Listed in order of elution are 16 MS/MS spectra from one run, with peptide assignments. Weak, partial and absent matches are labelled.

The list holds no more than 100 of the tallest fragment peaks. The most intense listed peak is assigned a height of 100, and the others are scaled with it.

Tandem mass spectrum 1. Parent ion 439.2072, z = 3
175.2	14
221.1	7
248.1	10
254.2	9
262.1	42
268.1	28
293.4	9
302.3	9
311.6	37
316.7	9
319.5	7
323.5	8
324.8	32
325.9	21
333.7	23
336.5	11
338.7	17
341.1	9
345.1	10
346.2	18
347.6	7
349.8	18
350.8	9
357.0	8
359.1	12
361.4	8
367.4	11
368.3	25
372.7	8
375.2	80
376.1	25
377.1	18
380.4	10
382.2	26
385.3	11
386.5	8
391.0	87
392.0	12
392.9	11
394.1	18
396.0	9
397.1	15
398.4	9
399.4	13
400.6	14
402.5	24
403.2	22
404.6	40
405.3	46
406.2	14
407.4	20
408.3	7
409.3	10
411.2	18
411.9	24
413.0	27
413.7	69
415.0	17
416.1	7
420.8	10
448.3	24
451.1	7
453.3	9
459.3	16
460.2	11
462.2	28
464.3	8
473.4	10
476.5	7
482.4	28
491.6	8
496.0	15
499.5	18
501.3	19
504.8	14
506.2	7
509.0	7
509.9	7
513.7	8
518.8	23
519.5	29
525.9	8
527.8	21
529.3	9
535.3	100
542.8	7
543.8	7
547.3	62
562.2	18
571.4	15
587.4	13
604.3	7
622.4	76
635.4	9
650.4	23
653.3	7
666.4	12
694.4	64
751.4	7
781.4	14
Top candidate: unassigned

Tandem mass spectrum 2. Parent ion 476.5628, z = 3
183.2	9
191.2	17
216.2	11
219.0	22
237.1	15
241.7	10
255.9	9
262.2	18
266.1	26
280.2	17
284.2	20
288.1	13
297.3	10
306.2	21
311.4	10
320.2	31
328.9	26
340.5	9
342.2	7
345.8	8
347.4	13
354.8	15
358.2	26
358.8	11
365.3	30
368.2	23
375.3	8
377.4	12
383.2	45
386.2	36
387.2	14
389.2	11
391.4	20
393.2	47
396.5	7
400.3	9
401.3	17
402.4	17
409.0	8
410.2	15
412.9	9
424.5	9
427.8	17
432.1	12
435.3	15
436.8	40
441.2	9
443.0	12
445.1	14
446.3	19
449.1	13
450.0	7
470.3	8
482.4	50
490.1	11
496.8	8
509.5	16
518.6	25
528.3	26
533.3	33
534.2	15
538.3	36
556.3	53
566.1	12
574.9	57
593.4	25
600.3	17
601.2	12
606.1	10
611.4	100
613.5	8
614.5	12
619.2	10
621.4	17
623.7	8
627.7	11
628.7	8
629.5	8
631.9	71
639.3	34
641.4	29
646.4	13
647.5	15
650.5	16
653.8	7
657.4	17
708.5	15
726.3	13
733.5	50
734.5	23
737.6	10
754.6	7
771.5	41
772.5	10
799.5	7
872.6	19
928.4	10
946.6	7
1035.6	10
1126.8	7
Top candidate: (+27.99)-HNLYTC(+57.02)EVVHK (85%); or none of these (15%)
Residues the ladder does not order: none
Marked peaks:
284.2  y2
383.2  y3
482.4  y4
241.7  y4++
611.4  y5
306.2  y5++
771.5  y6
386.2  y6++
436.8  y7++
1035.6  y8
518.6  y8++
574.9  y9++
631.9  y10++
280.2  b2
393.2  b3
556.3  b4
657.4  b5
946.6  b7
641.4  b10++
262.2  b2-H2O
538.3  b4-H2O
639.3  b5-H2O
320.2  b5-H2O++
928.4  b7-H2O
528.3  a4
365.3  a3 or y3-H2O
772.5  y6 isotope

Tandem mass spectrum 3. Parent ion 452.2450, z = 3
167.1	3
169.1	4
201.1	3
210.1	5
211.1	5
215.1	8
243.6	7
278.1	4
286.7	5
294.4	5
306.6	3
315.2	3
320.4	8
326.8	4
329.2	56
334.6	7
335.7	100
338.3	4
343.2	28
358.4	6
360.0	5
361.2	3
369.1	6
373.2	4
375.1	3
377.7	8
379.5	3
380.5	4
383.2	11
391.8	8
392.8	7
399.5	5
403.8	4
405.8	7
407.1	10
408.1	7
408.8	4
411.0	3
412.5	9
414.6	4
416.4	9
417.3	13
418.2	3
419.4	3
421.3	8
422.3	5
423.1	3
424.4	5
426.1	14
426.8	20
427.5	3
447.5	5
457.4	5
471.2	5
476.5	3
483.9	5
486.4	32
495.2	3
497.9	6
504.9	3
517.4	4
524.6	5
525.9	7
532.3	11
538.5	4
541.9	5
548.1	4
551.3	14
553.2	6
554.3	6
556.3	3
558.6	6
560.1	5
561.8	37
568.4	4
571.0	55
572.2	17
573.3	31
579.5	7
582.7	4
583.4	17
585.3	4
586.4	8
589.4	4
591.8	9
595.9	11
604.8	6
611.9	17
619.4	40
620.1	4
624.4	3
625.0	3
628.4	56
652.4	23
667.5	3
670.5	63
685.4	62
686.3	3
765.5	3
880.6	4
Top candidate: VN(+0.98)NKDLPSPIEK (90%); or VNN(+0.98)KDLPSPIEK (5%)
Residues the ladder does not order: K4-L6, P9-K12
Marked peaks (best match):
486.4  y4
573.3  y5
670.5  y6
335.7  y6++
571.0  y10++
628.4  y11++
215.1  b2
329.2  b3
685.4  b6
652.4  y6-H2O
619.4  y11-H2O++
595.9  b11-H2O++
343.2  b6++ or y9+++
686.3  b6 isotope

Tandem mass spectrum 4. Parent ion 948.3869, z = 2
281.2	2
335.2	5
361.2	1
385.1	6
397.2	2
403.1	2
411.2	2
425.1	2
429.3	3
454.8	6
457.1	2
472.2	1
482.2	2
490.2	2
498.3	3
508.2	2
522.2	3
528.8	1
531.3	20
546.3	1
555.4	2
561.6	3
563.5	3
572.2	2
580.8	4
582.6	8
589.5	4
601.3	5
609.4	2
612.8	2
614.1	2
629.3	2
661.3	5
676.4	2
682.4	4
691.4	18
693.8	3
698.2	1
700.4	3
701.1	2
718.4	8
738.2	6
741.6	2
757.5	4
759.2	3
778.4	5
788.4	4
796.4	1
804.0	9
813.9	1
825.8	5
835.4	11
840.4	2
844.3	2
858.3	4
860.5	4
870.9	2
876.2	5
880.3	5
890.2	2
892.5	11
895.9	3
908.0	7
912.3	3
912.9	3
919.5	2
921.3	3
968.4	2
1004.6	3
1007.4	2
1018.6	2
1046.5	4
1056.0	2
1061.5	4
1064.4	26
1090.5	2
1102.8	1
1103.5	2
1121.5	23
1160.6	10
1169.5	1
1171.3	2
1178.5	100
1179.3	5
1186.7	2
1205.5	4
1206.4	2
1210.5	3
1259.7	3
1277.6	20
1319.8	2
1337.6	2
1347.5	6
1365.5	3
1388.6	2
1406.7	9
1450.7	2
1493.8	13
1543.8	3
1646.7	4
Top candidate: EC(+57.02)ISEVGGN(+0.98)GGGSC(+57.02)PVC(+57.02)R (95%)
Residues the ladder does not order: E1-C2, N9-G10, P15-V16, C17-R18
Marked peaks:
335.2  y2
531.3  y4
691.4  y5
778.4  y6
835.4  y7
892.5  y8
1064.4  y10
1121.5  y11
1178.5  y12
1277.6  y13
1406.7  y14
1493.8  y15
804.0  y16++
718.4  b6
1004.6  b10
1061.5  b11
1205.5  b13
1365.5  b14
1046.5  y10-H2O
1160.6  y12-H2O
1259.7  y13-H2O
601.3  b5-H2O
700.4  b6-H2O
757.5  b7-H2O
1347.5  b14-H2O
1543.8  b16-H2O
1090.5  a12
1206.4  b13 isotope

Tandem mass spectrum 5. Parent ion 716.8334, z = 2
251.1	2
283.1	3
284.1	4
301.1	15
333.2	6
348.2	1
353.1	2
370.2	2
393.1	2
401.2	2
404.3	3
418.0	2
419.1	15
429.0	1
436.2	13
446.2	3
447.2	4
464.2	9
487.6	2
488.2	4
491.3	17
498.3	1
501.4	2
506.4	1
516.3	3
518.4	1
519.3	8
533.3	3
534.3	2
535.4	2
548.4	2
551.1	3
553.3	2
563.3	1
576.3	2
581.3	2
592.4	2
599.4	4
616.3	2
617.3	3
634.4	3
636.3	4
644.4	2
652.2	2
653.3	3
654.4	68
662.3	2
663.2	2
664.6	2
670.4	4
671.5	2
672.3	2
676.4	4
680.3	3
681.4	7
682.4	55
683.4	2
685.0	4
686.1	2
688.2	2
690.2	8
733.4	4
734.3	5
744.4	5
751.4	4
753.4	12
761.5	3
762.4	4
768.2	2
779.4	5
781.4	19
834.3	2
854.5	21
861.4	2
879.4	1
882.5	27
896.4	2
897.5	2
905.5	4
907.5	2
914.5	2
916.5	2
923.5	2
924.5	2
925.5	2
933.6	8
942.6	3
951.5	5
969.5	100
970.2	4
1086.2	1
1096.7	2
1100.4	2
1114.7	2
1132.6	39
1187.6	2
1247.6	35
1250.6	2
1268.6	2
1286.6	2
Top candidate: ANDYST(+27.99)VYSASVK (45%); or ANDYSTVYS(+27.99)ASVK (40%)
Marked peaks (best match):
333.2  y3
404.3  y4
491.3  y5
654.4  y6
753.4  y7
882.5  y8
969.5  y9
1132.6  y10
1247.6  y11
681.4  y12++
301.1  b3
464.2  b4
551.1  b5
680.3  b6
779.4  b7
1286.6  b12
636.3  y6-H2O
951.5  y9-H2O
283.1  b3-H2O
284.1  b3-NH3
446.2  b4-H2O
447.2  b4-NH3
533.3  b5-H2O
662.3  b6-H2O
762.4  b7-NH3
924.5  b8-H2O
436.2  a4

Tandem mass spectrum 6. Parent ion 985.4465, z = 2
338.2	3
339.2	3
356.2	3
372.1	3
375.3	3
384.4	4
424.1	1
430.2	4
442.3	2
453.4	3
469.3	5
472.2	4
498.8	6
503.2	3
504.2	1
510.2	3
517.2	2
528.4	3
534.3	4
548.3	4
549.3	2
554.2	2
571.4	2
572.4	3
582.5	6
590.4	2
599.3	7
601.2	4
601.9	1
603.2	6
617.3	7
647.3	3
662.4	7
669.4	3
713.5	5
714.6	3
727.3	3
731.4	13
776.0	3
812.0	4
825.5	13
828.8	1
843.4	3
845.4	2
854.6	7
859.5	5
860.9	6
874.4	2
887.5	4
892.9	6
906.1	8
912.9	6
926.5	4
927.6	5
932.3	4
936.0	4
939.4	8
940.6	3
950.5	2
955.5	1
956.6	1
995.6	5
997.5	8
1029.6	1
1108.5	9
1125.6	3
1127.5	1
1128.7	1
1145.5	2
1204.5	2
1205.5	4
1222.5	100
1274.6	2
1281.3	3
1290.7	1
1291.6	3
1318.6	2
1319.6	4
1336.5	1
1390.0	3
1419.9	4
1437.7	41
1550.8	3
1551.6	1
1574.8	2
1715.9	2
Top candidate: FNSAITNPQGDYNT(+27.99)NTGK (70%); or FNSAITNPQGDYNTNT(+27.99)GK (15%)
Marked peaks (best match):
548.3  y5
662.4  y6
825.5  y7
997.5  y9
1125.6  y10
1222.5  y11
1437.7  y13
1550.8  y14
776.0  y14++
845.4  b8
1145.5  b11
1108.5  y10-NH3
1204.5  y11-H2O
1205.5  y11-NH3
1318.6  y12-H2O
1319.6  y12-NH3
617.3  b6-NH3
731.4  b7-NH3
955.5  b9-H2O
1290.7  b12-H2O
1291.6  b12-NH3
549.3  y5 isotope

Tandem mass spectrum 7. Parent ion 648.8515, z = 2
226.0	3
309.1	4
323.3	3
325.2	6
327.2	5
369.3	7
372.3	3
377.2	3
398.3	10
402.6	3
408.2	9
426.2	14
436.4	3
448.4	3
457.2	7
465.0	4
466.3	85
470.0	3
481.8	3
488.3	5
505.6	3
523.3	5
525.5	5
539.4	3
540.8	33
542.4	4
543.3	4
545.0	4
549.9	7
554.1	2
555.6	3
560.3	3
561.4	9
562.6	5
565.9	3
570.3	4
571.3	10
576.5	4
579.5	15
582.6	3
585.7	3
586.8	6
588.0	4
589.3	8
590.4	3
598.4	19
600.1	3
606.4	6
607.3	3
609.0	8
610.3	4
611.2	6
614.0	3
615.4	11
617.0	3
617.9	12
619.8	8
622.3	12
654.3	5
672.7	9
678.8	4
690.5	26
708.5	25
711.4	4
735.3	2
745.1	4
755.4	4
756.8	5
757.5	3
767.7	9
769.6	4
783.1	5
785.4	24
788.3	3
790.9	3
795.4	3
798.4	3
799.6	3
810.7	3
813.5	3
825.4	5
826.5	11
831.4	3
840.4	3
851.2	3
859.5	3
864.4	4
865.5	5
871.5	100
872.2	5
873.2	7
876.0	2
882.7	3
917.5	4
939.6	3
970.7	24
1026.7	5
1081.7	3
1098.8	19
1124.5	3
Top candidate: TPQVYT(+27.99)IPPPR (80%); or none of these (20%)
Marked peaks:
369.3  y3
466.3  y4
579.5  y5
708.5  y6
871.5  y7
970.7  y8
1098.8  y9
598.4  y10++
327.2  b3
426.2  b4
589.3  b5
831.4  b7
448.4  y4-H2O
690.5  y6-H2O
540.8  y9-H2O++
309.1  b3-H2O
408.2  b4-H2O
571.3  b5-H2O
813.5  b7-H2O
398.3  a4
561.4  a5 or y5-H2O
590.4  b5 isotope

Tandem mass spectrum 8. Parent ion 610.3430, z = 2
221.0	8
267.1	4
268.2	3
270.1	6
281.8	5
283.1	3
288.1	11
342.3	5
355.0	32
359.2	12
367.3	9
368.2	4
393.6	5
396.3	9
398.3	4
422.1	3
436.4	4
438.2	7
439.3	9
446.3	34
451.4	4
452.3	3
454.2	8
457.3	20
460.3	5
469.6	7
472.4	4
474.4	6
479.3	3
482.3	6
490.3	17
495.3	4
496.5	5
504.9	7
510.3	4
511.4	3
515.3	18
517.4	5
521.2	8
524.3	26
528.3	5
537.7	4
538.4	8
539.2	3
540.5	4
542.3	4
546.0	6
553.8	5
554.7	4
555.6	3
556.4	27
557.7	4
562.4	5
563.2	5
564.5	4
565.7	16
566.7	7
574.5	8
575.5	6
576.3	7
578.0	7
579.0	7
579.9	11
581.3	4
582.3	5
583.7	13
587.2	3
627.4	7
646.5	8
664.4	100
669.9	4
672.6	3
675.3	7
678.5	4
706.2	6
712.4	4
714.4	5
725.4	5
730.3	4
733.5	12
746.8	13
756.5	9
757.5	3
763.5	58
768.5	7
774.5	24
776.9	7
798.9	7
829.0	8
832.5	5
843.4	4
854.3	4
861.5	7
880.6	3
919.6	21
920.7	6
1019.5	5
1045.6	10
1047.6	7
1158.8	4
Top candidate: ATQK(+27.99)VAFSALR (90%)
Residues the ladder does not order: A1-T2, A9-L10
Marked peaks:
359.2  y3
446.3  y4
664.4  y6
763.5  y7
919.6  y8
1047.6  y9
524.3  y9++
457.3  b4
556.4  b5
627.4  b6
774.5  b7
861.5  b8
1045.6  b10
342.3  y3-NH3
646.5  y6-H2O
283.1  b3-H2O
439.3  b4-H2O
538.4  b5-H2O
756.5  b7-H2O
920.7  y8 isotope

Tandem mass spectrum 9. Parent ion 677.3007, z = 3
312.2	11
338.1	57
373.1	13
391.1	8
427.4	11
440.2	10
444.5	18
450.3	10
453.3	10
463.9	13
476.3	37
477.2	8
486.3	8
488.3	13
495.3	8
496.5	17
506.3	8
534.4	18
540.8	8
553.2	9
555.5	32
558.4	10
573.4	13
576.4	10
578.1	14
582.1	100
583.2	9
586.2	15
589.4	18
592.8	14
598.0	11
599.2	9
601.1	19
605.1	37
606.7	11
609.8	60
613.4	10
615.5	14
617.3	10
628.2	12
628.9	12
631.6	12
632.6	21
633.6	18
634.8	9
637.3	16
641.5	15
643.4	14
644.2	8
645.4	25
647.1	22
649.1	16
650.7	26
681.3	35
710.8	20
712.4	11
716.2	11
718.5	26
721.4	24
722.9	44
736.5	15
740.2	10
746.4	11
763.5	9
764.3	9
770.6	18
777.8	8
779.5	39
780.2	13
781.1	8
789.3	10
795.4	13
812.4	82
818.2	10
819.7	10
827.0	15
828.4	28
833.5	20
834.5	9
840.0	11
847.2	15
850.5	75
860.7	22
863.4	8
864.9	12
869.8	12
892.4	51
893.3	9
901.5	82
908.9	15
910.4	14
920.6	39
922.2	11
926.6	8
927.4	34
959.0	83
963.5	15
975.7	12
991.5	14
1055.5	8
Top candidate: LDS(+27.99)ELKNM(+15.99)QDMVEDYR (85%); or none of these (15%)
Residues the ladder does not order: S3-E4, K6-N7, Y15-R16
Marked peaks:
338.1  y2
582.1  y4
681.3  y5
812.4  y6
927.4  y7
1055.5  y8
722.9  y11++
779.5  y12++
901.5  y14++
959.0  y15++
586.2  b5
828.4  b7
488.3  b8++
609.8  b10++
789.3  b13++
583.2  y4 isotope

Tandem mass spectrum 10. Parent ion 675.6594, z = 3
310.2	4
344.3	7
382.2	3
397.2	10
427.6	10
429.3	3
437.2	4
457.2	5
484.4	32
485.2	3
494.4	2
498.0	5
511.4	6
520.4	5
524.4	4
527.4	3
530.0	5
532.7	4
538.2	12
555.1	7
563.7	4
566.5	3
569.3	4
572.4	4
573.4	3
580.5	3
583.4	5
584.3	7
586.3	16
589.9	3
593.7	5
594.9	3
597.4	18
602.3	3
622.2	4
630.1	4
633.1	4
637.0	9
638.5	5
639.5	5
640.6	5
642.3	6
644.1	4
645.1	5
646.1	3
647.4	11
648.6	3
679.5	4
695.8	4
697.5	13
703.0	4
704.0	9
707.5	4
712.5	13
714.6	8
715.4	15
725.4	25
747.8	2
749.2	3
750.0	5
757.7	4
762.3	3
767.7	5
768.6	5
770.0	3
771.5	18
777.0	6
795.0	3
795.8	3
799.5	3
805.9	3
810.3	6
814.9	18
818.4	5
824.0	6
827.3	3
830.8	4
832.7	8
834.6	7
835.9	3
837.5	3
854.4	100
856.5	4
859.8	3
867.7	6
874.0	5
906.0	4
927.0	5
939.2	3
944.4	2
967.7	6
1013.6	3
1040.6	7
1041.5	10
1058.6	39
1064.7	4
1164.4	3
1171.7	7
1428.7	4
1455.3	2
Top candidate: ELTT(+27.99)EIDNNIEQISSYK (40%); or ELT(+27.99)TEIDNNIEQISSYK (30%); or (+27.99)-ELTTEIDNNIEQISSYK (20%)
Marked peaks (best match):
310.2  y2
397.2  y3
484.4  y4
597.4  y5
725.4  y6
854.4  y7
712.5  y12++
777.0  y13++
344.3  b3
602.3  b5
715.4  b6
944.4  b8
1058.6  b9
1171.7  b10
586.3  b10++
1428.7  b12
771.5  b13++
814.9  b14++
707.5  y6-H2O
837.5  y7-NH3
832.7  y14-H2O++
584.3  b5-H2O
697.5  b6-H2O
1041.5  b9-NH3
485.2  y4 isotope

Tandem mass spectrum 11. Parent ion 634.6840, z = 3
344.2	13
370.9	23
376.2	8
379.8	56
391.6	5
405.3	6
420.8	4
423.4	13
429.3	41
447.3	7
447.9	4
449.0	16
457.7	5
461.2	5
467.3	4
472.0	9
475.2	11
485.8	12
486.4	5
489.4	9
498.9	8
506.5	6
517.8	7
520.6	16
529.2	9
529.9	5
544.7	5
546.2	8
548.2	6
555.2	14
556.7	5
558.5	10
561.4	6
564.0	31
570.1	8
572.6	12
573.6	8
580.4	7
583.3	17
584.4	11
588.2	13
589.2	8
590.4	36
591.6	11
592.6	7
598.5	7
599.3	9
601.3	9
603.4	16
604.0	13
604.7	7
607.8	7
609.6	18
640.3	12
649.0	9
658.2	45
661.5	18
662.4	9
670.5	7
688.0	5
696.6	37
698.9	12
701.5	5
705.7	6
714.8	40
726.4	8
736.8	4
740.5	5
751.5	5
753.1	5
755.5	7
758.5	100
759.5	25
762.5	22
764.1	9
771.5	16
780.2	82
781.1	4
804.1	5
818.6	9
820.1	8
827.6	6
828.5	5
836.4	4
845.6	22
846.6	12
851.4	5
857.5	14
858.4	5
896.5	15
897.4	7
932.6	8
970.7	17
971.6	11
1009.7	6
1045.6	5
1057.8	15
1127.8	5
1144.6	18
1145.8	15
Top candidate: no peptide assigned

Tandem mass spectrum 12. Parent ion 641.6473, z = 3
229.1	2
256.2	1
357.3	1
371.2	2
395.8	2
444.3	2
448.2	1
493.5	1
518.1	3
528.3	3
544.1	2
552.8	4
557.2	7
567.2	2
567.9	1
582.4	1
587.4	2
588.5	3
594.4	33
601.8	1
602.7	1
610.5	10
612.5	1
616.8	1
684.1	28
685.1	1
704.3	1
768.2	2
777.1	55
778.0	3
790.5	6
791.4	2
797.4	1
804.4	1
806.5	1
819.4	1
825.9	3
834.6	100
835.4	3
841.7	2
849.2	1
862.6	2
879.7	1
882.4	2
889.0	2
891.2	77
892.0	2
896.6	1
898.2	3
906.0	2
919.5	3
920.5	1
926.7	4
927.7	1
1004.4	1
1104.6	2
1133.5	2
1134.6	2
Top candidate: AAIDWFDGKEFS(+27.99)GNPIK (85%); or none of these (15%)
Residues the ladder does not order: G8-K9, F11-S12, G13-K17
Marked peaks:
528.3  y5
790.5  y7
395.8  y7++
919.5  y8
552.8  y10++
610.5  y11++
684.1  y12++
777.1  y13++
834.6  y14++
891.2  y15++
594.4  y15+++
926.7  y16++
371.2  b4
557.2  b5
1133.5  b10
791.4  y7 isotope
920.5  y8 isotope
1134.6  b10 isotope

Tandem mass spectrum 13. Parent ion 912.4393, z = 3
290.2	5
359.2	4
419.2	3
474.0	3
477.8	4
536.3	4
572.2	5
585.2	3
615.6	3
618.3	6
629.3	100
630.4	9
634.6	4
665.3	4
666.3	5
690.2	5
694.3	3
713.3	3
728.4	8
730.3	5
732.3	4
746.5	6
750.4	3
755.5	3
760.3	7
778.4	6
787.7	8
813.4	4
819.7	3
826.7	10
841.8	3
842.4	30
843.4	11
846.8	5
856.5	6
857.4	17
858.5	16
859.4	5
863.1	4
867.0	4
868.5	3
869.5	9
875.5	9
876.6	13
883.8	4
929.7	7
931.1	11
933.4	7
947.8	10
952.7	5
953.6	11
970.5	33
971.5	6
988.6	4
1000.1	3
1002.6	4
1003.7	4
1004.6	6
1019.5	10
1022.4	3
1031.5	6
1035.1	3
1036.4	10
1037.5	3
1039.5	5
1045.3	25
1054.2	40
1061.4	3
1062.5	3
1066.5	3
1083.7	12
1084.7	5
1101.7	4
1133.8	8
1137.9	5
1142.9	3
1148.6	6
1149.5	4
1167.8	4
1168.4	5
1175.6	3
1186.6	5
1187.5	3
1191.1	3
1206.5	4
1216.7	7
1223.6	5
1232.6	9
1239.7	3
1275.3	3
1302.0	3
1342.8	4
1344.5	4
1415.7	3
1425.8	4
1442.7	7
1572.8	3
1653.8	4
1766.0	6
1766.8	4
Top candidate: EKPYFPIPEDC(+57.02)T(+27.99)FIQNVPLEDR (85%); or none of these (15%)
Residues the ladder does not order: Y4-F5, P6-I7, P8-D10, C11-F13, P18-L19, D21-R22
Marked peaks:
290.2  y2
419.2  y3
629.3  y5
728.4  y6
842.4  y7
970.5  y8
1083.7  y9
760.3  y12++
931.1  y15++
1036.4  y17++
1191.1  y19++
1239.7  y20++
869.5  y21+++
665.3  b5
875.5  b7
1216.7  b10
826.7  b13++
1766.0  b14
947.8  b15++
1004.6  b16++
1054.2  b17++
1223.6  b20++
953.6  y8-NH3
857.4  b7-H2O
1045.3  b17-H2O++ or b17-NH3++
630.4  y5 isotope
843.4  y7 isotope
971.5  y8 isotope
1084.7  y9 isotope
1766.8  b14 isotope

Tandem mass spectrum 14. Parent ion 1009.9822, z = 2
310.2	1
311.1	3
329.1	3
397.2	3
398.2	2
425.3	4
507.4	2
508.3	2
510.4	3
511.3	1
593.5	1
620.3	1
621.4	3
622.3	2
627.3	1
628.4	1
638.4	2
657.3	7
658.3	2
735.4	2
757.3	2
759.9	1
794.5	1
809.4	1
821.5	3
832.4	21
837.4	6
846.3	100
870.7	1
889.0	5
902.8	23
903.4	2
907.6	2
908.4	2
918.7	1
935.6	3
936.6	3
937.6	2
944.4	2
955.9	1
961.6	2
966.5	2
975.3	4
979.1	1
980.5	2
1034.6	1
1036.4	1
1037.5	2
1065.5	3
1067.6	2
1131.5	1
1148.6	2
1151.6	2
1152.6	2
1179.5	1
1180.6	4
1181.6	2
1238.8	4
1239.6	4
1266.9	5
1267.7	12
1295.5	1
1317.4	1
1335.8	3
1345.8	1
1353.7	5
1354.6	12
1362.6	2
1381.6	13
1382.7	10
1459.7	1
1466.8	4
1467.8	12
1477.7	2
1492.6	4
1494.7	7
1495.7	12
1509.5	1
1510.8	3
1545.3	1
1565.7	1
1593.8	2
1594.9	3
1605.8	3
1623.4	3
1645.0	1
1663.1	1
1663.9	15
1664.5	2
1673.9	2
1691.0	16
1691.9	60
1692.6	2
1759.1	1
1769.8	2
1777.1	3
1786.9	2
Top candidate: NTLPVLDSDES(+27.99)YFLYSK (45%); or NTLPVLDS(+27.99)DESYFLYSK (45%)
Marked peaks (best match):
397.2  y3
510.4  y4
657.3  y5
935.6  y7
1381.6  y11
1494.7  y12
1593.8  y13
1691.0  y14
846.3  y14++
902.8  y15++
329.1  b3
1673.9  y14-NH3
311.1  b3-H2O
621.4  b6-NH3
1492.6  b13-NH3
1605.8  b14-NH3
511.3  y4 isotope
658.3  y5 isotope
1382.7  y11 isotope

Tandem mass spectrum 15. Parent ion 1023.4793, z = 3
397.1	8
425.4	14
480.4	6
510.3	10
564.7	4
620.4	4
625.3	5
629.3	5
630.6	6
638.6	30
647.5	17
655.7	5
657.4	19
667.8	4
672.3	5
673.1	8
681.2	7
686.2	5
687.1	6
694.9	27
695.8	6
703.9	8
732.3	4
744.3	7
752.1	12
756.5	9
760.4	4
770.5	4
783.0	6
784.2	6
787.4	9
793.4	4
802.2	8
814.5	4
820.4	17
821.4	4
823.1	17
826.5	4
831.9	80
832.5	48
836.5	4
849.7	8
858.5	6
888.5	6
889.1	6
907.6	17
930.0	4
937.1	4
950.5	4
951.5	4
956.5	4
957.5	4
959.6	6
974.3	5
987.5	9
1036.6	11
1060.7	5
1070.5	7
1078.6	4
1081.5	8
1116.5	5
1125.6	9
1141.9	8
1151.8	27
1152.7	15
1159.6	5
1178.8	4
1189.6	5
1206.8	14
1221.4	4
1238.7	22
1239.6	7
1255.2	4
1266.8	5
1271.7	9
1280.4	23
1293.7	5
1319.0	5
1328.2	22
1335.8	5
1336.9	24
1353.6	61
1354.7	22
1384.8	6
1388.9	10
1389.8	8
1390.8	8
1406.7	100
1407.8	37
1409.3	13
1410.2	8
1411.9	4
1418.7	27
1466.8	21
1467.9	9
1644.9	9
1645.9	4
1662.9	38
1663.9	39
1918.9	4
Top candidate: NGELEQ(+0.98)DYKNTLPVLDSDESYFLYSK (80%); or N(+0.98)GELEQDYKNTLPVLDSDESYFLYSK (15%)
Marked peaks (best match):
397.1  y3
510.3  y4
657.4  y5
820.4  y6
907.6  y7
1036.6  y8
1151.8  y9
1238.7  y10
1353.6  y11
1466.8  y12
1662.9  y14
831.9  y14++
888.5  y15++
1141.9  y19++
1384.8  y23++
672.3  b6
787.4  b7
950.5  b8
1078.6  b9
1293.7  b11
647.5  b11++
1406.7  b12
703.9  b12++
802.2  b14++
858.5  b15++
959.6  b17++
1081.5  b19++
1206.8  b21++
1280.4  b22++
1336.9  b23++
1644.9  y14-H2O
823.1  y14-H2O++
1409.3  b24-H2O++
821.4  y6 isotope
1152.7  y9 isotope
1239.6  y10 isotope
1354.7  y11 isotope
1407.8  b12 isotope
1467.9  y12 isotope
1645.9  y14-H2O isotope
1663.9  y14 isotope

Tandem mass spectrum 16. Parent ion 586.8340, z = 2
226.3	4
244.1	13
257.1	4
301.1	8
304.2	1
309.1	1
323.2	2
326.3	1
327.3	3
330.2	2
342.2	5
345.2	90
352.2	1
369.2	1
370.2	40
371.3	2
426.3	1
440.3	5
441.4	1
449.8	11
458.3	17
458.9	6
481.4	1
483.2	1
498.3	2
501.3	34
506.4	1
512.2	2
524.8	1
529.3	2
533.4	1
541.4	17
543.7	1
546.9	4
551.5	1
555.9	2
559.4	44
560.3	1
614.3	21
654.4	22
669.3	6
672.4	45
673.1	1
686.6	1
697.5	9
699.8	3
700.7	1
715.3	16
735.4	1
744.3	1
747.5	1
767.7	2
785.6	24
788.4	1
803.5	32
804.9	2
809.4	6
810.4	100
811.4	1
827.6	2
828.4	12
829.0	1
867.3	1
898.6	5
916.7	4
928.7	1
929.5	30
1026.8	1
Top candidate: (+27.99)-DILMITLTPK (90%)
Residues the ladder does not order: D1-I2, P9-K10
Marked peaks:
244.1  y2
345.2  y3
458.3  y4
559.4  y5
672.4  y6
803.5  y7
916.7  y8
458.9  y8++
257.1  b2
370.2  b3
501.3  b4
614.3  b5
715.3  b6
828.4  b7
929.5  b8
226.3  y2-H2O
327.3  y3-H2O
440.3  y4-H2O
541.4  y5-H2O
654.4  y6-H2O
898.6  y8-H2O
449.8  y8-H2O++
697.5  b6-H2O
810.4  b7-H2O
342.2  a3
371.3  b3 isotope
441.4  y4-H2O isotope
560.3  y5 isotope
811.4  b7-H2O isotope

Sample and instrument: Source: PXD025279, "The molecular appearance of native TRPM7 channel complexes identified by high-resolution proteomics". Membrane fractions solubilised with CL-47 or CL-91, antibody pull-down on Dynabeads, SDS-PAGE, in-gel trypsin digestion, nanoLC C18, Orbitrap Elite, label-free quantification. Digest: trypsin. Instrument = LTQ Orbitrap Elite. Fragments were measured at unit resolution, so match them within 0.5 m/z.